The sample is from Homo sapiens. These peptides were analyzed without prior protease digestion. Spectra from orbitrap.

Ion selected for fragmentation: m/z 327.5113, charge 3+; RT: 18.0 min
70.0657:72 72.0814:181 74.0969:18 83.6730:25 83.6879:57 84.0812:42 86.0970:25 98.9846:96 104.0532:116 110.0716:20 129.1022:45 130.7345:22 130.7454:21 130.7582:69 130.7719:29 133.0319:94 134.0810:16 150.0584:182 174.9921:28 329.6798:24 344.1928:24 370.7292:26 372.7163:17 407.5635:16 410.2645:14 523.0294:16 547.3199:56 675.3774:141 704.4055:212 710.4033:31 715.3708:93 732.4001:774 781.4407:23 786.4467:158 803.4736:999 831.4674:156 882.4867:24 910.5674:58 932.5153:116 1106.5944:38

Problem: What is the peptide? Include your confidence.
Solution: RPRHQGVM (secure)

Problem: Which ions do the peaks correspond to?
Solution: 70.0657 is imm. P, 72.0814 is imm. V, 104.0532 is imm. M, 110.0716 is imm. H, 150.0584 is y1, 329.6798 is b5-NH3²⁺, 410.2645 is b3, 547.3199 is b4, 675.3774 is b5, 704.4055 is a6, 715.3708 is b6-NH3, 732.4001 is b6, 803.4736 is a7, 831.4674 is b7